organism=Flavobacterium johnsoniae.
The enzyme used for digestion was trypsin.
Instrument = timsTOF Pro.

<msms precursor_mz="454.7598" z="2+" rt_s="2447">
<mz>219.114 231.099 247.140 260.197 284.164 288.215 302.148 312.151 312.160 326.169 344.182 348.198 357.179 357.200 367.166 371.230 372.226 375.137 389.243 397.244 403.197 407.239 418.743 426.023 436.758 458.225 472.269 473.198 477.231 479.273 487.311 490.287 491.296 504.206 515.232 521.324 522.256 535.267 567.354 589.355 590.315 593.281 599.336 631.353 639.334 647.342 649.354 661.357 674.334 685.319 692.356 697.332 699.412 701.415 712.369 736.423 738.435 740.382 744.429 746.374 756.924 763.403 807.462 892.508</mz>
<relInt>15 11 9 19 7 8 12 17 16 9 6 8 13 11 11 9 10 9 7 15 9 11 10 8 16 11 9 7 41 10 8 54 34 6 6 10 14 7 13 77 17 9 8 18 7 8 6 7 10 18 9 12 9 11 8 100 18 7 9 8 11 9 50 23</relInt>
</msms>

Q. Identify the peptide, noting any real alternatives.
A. TAFVTEIK, 0.99

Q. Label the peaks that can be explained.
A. [(260.197, "y2"), (389.243, "y3"), (490.287, "y4"), (589.355, "y5"), (736.423, "y6"), (807.462, "y7"), (371.230, "y3-H2O"), (302.148, "b3-H2O"), (326.169, "internal-TEI-H2O"), (344.182, "internal-TEI"), (477.231, "internal-FVTE")]